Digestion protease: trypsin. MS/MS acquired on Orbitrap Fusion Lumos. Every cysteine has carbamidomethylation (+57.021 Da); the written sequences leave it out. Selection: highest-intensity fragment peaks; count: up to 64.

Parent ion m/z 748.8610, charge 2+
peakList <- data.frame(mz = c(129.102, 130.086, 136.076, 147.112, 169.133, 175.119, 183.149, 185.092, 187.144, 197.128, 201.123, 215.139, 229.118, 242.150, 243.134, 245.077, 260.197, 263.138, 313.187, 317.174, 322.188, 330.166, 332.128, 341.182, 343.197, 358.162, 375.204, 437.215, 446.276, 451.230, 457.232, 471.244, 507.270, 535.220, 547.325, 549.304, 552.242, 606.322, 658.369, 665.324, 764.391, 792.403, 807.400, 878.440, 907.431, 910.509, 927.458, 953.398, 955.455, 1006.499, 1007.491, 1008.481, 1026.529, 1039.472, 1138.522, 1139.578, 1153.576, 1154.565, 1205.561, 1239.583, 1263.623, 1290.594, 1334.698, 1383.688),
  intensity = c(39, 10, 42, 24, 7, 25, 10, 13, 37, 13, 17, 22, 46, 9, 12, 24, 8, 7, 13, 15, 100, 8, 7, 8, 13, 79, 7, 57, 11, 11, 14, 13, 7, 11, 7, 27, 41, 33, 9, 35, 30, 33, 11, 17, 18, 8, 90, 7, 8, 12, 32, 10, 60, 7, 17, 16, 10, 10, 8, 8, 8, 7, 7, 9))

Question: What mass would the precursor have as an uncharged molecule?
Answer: The value is 1495.707 Da, the product of (m/z − 1.00728) and 2.

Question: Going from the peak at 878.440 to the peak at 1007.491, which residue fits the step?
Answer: The match is glutamate (E): gap 129.051, residue mass 129.043.

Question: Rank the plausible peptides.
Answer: GVTTMEAMETWLK
Posterior probability: 0.99
Other candidates: none found

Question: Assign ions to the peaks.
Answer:
129.10: a2
130.09: y1-NH3
147.11: y1
260.20: y2
341.18: b4-H2O
446.28: y3
547.33: y4
658.37: y5-H2O
807.40: y6
878.44: y7
1007.49: y8
1138.52: y9
1239.58: y10

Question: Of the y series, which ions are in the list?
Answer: y1, y2, y3, y4, y6, y7, y8, y9 and y10.

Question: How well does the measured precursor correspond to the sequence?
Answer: With a calculated m/z of 748.8598, the error comes to +1.6 ppm.

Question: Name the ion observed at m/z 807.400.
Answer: m/z 807.400 is due to y6, that is, the last 6 residues (METWLK), charge 1+.